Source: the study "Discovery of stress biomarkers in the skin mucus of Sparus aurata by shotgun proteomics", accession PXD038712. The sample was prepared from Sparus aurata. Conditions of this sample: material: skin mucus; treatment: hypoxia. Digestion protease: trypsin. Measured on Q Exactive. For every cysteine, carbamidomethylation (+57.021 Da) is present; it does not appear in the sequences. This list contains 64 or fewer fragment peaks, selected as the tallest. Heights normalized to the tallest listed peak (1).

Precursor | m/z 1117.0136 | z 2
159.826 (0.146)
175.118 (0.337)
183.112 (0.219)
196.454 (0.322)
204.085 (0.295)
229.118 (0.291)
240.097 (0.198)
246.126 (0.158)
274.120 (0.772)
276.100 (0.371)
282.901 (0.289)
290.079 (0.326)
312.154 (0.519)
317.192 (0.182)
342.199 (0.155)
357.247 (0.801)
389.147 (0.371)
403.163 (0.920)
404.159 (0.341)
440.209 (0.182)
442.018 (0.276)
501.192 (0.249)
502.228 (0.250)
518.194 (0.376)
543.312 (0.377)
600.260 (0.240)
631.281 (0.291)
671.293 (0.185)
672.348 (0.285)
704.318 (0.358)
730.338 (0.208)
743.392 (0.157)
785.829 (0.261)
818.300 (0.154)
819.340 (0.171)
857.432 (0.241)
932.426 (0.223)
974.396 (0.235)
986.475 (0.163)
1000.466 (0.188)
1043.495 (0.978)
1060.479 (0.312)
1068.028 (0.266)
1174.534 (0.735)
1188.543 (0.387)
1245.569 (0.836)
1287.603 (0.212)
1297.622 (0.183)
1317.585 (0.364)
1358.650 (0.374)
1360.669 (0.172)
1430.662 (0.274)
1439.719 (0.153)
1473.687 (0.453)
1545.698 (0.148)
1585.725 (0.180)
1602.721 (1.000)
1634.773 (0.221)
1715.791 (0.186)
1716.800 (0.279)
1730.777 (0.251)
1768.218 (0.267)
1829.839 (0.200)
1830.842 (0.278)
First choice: M[Oxidation]QQNIGDLEQQLDEEEAAR (confidence 90%)
Monoisotopic mass: 2231.9965 Da
Bonds covered: 15 of 18
Protein match: Myosin-9 (MYH9, A0A671YF00)
Observed mass: 2232.013 Da
Order taken from the database: none
Interpreted peaks:
1602.72,y14
1043.50,y18++
1188.54,y10
518.19,b4
276.10,b2
1317.59,y11
704.32,y6
404.16,b3
175.12,y1
1060.48,y9
631.28,b5
1716.80,y15 M+1
1830.84,y16 M+1
1430.66,y12
932.43,y8
1829.84,y16
1715.79,y15
317.19,y3
819.34,y7
1545.70,y13
Probable co-eluting peptide: LCEVEQDLAMGENAEGEPLK [z=2] - b2 274.12, y3 357.25, b3 403.16, b4 502.23, y5 543.31, y6 672.35, y7 743.39, y8 857.43, y9 986.48, y11 1174.53, y12 1245.57, y13 1358.65, y14 1473.69, y16 1730.78